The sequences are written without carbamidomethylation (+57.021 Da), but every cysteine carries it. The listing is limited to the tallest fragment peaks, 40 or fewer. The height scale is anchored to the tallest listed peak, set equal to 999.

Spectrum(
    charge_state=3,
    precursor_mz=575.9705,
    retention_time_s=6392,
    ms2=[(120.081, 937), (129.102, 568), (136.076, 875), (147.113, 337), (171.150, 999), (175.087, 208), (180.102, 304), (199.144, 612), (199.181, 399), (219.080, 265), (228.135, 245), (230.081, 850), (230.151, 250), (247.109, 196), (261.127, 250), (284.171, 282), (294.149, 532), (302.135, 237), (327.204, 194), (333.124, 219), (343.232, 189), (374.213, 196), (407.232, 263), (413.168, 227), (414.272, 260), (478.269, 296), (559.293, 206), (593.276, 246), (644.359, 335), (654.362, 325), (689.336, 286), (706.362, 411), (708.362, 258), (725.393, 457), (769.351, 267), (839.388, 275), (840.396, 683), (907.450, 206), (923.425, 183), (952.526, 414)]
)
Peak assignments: y1 +K = 147.113, y2 +M[+15.9949] = 294.149, y3 +L = 407.232, y4 +A = 478.269, y6 +TE = 708.362, y8 +AQ = 907.450, b3 +ILM[+15.9949] = 374.213, b5 +AN = 559.293, b6 +F = 706.362, y1-H2O = 129.102, y2-CH4SO = 230.151, y3-CH4SO = 343.232, y4-CH4SO = 414.272, y6-CH4SO = 644.359, b6-NH3 = 689.336, a2 = 199.181, internal TEA = 302.135, internal M[+15.9949]AN = 333.124, imm F = 120.081
Leading candidate: ILM[+15.9949]ANFLAQTEALM[+15.9949]K
Confidence: 99%
Monoisotopic mass: 1724.8841 Da
Error: +3.2 ppm
Cleavages seen: 9 of 14
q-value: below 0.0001
Source protein: Glucose-6-phosphate isomerase (GPI, A0ABI7XMM7)
Taxon: Felis catus
Neutral mass: 1724.890 Da

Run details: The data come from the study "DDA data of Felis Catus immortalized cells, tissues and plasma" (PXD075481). The biological material was derived from Felis catus. Proteolysis: trypsin. The peptide ions were fragmented by HCD; the mass spectrometer was Q Exactive HF.